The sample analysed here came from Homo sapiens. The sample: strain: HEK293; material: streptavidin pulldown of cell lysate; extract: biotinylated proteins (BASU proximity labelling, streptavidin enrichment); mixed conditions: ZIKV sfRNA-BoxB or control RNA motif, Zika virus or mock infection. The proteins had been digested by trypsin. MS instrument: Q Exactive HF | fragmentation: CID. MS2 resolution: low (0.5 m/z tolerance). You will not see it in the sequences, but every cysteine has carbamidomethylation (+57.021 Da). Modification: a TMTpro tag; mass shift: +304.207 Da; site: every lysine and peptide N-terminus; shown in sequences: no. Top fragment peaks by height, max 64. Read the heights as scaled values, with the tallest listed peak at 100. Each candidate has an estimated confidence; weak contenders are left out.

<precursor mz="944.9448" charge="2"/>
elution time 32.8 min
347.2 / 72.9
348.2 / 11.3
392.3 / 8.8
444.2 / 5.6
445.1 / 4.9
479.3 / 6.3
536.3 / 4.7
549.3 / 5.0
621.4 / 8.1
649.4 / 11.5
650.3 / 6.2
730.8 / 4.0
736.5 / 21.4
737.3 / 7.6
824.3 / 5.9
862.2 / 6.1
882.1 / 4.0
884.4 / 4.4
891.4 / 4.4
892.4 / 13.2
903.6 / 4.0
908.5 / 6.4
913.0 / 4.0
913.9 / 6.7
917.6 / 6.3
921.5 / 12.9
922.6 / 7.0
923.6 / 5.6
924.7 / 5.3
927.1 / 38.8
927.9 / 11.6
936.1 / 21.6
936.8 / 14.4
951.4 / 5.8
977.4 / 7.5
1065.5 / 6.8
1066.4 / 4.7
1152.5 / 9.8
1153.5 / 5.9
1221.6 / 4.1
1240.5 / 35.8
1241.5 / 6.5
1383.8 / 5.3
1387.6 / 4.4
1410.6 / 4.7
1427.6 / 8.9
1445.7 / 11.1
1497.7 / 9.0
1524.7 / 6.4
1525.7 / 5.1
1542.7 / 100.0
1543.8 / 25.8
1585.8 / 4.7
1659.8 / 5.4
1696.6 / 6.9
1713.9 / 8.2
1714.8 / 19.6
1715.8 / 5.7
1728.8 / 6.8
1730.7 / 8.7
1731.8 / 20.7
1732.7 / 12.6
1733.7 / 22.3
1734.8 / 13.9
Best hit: SSGISSQNSSTSDGDR
Estimated confidence: 99%
Chemical formula: C66[13C]7H122N22[15N]2O34 | Precursor error: +1.0 ppm | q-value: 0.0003 | Source protein: CDKN2A-interacting protein (CDKN2AIP, Q9NXV6) | Residues: 193-208 | Organism: Homo sapiens | Observed mass: 1887.875 Da
Matched peaks: 347.2: y3; 549.3: y5; 650.3: y6; 737.3: y7; 824.3: y8; 1240.5: y12; 1497.7: y15; 392.3: b1; 479.3: b2; 536.3: b3; 649.4: b4; 736.5: b5; 951.4: b7; 1065.5: b8; 1152.5: b9; 1427.6: b12; 1542.7: b13; 1714.8: b15; 444.2: y4-H2O; 1221.6: b10-H2O; 1524.7: b13-H2O; 621.4: a4; 936.1: precursor-H2O^2+; 936.8: precursor-NH3^2+; 1241.5: y12 isotope; 1543.8: b13 isotope; 1715.8: b15 isotope